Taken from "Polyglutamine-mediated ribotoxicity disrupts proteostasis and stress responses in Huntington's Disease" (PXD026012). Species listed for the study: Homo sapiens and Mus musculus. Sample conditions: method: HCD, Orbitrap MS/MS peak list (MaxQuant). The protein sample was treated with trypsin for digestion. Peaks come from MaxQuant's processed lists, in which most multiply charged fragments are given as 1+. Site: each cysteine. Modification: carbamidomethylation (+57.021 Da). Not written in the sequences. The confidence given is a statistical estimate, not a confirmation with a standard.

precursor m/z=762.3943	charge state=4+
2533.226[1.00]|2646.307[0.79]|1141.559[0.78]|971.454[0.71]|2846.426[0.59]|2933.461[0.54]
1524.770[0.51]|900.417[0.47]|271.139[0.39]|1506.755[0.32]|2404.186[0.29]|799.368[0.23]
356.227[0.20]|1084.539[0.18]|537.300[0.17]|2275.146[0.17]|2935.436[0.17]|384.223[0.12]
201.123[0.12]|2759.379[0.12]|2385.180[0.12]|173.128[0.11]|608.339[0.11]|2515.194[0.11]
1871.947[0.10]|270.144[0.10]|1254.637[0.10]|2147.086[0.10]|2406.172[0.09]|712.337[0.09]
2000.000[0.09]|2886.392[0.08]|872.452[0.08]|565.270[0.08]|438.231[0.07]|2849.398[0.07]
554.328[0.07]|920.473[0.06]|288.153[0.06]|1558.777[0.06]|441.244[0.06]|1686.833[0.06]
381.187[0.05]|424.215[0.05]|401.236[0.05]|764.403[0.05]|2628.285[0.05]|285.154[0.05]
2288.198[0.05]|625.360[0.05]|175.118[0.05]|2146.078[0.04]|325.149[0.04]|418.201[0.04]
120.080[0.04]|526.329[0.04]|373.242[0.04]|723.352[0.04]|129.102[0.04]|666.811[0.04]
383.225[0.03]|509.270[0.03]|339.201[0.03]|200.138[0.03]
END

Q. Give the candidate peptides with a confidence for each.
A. ISSLLEEQFQQGKLLACIASRPGQCGR
Confidence: almost certain
Competing matches: none

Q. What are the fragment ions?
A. 2533.23 [y22], 2646.31 [y23], 971.45 [y9-17], 2846.43 [y25], 2933.46 [y26], 900.42 [y8-17], 2404.19 [y21], 1084.54 [y10-17], 2275.15 [y20], 201.12 [b2], 2759.38 [y24], 173.13 [a2], 2515.19 [y22-18], 1871.95 [y17], 270.14 [b3-18], 2147.09 [y19], 2000.00 [y18], 872.45 [y16^2+], 920.47 [y24^3+], 288.15 [b3], 1558.78 [y14], 401.24 [b4], 2628.29 [y23-18], 625.36 [b6-18], 175.12 [y1], 120.08 [immonium F], 373.24 [a4], 723.35 [y13^2+], 666.81 [y12^2+], 383.23 [b4-18]

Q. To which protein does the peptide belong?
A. Small ribosomal subunit protein eS8 (RPS8, P62241, Homo sapiens), residues 158 to 184; the same sequence is also encoded elsewhere (other genes: 1).

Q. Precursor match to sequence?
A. Calculated m/z 762.3945 implies an error of -0.2 ppm.

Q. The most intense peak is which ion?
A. The m/z 2533.226 peak is y22, meaning the last 22 residues (EEQFQQGKLLACIASRPGQCGR), charge 1+.

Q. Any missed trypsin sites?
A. 1 in total, after K13.